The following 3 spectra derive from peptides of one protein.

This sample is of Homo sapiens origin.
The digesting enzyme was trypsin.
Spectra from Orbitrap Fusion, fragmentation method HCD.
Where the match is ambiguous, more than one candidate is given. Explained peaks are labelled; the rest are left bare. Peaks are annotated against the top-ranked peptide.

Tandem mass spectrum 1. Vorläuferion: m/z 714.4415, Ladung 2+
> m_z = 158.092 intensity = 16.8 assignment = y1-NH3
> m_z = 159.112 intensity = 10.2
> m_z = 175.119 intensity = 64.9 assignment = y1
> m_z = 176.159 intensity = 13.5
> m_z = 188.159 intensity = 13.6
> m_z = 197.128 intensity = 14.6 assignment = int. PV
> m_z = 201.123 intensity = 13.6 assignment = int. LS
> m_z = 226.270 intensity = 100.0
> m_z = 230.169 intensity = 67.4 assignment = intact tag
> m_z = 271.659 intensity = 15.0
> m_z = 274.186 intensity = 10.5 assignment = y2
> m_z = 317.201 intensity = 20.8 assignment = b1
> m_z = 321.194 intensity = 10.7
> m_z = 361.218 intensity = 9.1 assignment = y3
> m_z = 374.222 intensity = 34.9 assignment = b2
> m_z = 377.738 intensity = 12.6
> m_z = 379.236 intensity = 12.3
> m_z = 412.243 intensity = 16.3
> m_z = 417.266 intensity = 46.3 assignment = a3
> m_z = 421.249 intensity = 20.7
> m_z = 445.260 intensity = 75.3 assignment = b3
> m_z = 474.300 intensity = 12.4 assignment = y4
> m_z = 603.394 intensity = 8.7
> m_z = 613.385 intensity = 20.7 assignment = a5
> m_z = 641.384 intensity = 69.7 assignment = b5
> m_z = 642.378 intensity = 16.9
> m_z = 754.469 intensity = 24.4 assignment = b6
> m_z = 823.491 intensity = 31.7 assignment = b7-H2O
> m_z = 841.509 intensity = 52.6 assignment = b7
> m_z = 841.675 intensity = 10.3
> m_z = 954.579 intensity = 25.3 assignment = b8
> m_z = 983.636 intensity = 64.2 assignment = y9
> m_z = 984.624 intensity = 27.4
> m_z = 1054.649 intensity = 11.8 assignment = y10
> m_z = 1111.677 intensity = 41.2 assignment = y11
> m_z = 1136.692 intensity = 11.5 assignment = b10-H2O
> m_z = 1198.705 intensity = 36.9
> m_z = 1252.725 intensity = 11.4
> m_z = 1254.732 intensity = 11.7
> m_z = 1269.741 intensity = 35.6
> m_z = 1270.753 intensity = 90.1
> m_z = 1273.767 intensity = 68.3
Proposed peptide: [+229.1629]-SGAPVLSLLSVR (0.99)

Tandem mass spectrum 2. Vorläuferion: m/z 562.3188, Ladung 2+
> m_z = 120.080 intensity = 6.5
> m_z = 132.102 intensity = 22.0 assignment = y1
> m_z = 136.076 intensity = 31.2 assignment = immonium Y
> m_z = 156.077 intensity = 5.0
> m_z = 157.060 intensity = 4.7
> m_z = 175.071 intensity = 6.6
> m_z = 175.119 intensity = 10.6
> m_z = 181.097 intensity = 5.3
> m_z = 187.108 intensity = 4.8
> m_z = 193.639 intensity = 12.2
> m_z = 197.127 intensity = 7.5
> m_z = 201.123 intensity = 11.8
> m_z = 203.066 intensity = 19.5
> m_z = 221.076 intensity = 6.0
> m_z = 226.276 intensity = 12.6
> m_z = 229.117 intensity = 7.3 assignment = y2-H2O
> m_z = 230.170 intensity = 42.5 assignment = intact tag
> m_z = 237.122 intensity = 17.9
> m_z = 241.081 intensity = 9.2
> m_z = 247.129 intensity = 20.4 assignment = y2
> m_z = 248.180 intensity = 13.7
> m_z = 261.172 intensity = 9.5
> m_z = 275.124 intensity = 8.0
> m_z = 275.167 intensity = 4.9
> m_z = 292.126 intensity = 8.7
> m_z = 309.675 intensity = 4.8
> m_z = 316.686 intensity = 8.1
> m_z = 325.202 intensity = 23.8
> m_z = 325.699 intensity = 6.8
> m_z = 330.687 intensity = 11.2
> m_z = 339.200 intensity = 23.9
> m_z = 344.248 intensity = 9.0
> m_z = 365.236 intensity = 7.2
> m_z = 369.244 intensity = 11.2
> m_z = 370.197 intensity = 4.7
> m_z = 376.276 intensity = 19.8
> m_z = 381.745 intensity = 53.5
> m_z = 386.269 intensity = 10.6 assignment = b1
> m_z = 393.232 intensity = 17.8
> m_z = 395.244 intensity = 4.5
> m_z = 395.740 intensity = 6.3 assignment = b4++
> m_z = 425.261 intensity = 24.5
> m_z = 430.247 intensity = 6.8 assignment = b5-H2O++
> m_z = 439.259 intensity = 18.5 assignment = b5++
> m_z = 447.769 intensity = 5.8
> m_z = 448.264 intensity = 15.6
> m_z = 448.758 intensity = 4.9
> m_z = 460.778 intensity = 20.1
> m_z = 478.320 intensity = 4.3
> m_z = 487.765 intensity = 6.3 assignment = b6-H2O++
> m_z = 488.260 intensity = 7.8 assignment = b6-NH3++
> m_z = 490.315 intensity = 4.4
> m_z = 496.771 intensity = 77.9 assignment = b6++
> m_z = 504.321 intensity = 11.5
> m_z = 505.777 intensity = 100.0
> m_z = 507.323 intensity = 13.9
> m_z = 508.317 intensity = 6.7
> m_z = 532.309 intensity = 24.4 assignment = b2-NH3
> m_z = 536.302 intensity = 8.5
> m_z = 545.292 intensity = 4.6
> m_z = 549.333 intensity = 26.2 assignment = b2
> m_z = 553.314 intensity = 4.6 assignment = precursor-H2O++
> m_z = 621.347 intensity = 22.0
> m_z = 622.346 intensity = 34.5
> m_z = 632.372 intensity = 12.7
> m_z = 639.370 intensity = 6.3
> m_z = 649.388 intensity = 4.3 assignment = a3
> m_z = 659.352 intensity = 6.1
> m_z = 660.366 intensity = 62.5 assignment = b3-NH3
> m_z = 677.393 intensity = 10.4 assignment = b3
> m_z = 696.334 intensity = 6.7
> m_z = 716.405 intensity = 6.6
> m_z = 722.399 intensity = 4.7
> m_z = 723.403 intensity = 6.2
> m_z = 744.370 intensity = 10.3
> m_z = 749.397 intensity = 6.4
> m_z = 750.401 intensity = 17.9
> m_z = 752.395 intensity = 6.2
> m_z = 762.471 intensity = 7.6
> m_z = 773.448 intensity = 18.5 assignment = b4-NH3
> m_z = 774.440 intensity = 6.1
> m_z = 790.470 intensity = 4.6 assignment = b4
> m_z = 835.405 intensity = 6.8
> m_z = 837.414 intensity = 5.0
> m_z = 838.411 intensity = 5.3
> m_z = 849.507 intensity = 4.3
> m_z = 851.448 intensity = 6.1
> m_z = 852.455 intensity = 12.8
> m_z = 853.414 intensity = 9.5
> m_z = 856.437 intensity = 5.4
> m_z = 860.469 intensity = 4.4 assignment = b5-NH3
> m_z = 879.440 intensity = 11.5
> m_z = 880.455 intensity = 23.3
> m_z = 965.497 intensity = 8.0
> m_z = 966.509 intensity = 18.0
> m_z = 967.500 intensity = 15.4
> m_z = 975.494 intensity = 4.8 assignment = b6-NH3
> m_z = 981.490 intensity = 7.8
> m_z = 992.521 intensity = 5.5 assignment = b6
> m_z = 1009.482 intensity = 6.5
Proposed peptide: [+229.1629]-RYQLSDL (0.95)

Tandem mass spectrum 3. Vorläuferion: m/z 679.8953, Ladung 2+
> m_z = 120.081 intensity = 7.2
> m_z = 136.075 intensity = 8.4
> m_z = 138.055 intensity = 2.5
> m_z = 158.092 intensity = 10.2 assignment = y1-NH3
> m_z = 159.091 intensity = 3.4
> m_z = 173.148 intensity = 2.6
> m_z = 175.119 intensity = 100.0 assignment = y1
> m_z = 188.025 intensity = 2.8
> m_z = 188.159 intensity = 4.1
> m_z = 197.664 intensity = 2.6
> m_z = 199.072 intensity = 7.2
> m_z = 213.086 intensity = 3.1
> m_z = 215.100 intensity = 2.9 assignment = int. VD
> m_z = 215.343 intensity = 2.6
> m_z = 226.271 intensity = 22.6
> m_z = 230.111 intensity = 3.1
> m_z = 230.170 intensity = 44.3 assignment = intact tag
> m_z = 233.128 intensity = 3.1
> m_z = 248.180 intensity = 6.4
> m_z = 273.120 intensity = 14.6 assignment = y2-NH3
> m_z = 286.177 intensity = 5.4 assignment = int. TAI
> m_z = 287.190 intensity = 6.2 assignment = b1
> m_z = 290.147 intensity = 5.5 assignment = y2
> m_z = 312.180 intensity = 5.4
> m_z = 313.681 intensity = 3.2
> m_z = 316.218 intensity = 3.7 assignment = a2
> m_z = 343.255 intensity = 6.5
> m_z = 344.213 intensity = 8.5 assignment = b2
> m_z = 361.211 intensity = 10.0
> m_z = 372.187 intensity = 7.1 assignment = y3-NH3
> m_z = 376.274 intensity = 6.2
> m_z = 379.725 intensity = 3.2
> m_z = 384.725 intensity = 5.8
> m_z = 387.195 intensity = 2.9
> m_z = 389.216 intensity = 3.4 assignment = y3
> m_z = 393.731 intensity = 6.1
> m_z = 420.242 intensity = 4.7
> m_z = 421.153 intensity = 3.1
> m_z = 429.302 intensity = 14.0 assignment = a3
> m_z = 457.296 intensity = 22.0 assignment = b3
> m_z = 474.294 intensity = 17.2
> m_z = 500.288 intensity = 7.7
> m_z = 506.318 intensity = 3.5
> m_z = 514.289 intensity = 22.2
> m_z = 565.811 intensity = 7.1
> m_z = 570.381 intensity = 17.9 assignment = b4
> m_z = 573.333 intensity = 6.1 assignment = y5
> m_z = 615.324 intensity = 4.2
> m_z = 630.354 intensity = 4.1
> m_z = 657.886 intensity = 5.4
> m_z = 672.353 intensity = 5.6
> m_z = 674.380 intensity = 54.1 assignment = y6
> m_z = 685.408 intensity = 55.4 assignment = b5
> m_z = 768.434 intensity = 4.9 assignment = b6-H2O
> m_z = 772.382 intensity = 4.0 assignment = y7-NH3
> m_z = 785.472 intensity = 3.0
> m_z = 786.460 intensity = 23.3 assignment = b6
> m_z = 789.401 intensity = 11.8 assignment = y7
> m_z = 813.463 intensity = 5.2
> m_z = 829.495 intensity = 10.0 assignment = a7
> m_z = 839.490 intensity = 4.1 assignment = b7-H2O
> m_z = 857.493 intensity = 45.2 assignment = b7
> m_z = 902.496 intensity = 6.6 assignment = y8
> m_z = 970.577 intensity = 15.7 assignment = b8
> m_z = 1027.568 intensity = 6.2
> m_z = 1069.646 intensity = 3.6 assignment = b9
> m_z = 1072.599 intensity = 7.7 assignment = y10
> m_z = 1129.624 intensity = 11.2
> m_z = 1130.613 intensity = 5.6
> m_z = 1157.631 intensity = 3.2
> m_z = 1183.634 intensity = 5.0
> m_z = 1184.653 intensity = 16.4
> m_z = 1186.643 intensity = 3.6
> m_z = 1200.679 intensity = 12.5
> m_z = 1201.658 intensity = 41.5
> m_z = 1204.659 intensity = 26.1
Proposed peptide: [+229.1629]-GGILDTAIVDR (0.99)

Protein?
Proteasomal ATPase-associated factor 1 (PAAF1, Q9BRP4).

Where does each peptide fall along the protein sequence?
GGILDTAIVDR (177-187), SGAPVLSLLSVR (321-332), RYQLSDL (386-392).

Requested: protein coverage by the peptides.
In residues: 30 of 392, or 8%.